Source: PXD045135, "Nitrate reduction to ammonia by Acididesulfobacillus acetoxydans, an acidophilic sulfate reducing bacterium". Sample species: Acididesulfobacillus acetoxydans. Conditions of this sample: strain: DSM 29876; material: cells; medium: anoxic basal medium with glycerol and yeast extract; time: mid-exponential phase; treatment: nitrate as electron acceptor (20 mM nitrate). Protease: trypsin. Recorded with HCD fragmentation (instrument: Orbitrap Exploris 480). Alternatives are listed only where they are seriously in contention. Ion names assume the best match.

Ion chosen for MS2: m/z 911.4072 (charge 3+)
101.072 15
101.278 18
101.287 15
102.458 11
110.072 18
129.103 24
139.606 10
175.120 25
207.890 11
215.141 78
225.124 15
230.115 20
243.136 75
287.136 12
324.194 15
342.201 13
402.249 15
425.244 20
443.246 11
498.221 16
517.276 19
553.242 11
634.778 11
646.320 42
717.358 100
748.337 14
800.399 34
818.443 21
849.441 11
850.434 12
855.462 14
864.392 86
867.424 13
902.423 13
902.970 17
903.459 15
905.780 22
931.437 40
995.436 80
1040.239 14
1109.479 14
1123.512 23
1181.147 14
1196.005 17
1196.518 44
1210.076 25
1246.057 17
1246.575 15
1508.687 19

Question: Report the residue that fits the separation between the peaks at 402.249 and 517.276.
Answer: Delta = 115.027; match: aspartate (D) (residue mass 115.027).

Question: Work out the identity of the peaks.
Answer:
175.120 → y1
402.249 → y3
517.276 → y4
646.320 → y5
717.358 → y6
864.392 → y7
995.436 → y8
498.221 → y8++
1196.005 → y20++
243.136 → b2
342.201 → b3
1508.687 → b13
800.399 → y7-CH4SO
931.437 → y8-CH4SO
553.242 → y9-H2O++
225.124 → b2-H2O
324.194 → b3-H2O
425.244 → b4-H2O
849.441 → b7-H2O
215.141 → a2
230.115 → TQ internal
101.072 → Imm-Q
110.072 → Imm-H

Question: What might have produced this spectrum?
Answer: ELVTWTHPANDEDTQMM(ox)AEDNLR 98%

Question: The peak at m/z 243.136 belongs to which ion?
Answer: m/z 243.136 = b2; the first 2 residues (EL), charge 1+.

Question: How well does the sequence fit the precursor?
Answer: +5.3 ppm, based on a calculated m/z of 911.4024.

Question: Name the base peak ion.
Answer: The ion y6 gives the peak at m/z 717.358; it corresponds to the last 6 residues (AEDNLR), charge 1+.